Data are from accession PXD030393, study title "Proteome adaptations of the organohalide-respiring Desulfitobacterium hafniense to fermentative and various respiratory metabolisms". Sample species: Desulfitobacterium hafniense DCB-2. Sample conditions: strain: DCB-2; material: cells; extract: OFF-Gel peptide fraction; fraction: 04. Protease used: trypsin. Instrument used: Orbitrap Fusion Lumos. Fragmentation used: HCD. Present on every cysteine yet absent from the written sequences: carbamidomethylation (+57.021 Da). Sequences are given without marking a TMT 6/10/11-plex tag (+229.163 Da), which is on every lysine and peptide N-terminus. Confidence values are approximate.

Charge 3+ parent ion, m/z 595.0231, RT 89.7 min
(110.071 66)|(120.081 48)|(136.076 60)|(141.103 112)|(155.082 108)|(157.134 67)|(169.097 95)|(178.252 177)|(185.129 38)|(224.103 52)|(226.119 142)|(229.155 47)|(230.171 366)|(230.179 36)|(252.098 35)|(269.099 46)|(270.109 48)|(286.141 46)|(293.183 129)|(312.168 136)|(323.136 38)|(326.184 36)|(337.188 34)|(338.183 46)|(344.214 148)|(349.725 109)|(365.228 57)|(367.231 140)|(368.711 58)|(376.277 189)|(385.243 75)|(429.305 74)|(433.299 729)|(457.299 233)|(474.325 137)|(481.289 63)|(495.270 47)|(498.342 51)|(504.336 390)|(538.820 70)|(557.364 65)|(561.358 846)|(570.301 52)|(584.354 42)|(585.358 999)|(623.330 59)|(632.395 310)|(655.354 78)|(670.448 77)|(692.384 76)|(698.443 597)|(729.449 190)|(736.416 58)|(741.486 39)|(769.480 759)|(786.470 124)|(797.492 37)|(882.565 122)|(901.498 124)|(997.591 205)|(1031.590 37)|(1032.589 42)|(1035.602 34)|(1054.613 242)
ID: NLQIAIDGPAGAGK
Probability: 0.99
Molecular formula: C73[13C]8H137N19[15N]2O23
Precursor error: +3.9 ppm
Observed mass: 1782.047 Da
Order not fixed by the main ion series: none
Assignments: 376.277 (y1 +K); 433.299 (y2 +G); 504.336 (y3 +A); 561.358 (y4 +G); 632.395 (y5 +A); 729.449 (y6 +P); 365.228 (y6 2+); 786.470 (y7 +G); 901.498 (y8 +D); 344.214 (b1 +N); 457.299 (b2 +L); 585.358 (b3 +Q); 698.443 (b4 +I); 769.480 (b5 +A); 882.565 (b6 +I); 997.591 (b7 +D); 1054.613 (b8 +G); 429.305 (a2); 557.364 (a3); 670.448 (a4); 741.486 (a5); 141.103 (internal PA-CO); 155.082 (internal GP); 157.134 (internal IA-CO); 169.097 (internal PA); 185.129 (internal IA); 226.119 (internal GPA); 270.109 (internal DGP); 286.141 (internal IDG); 230.171 (intact tag)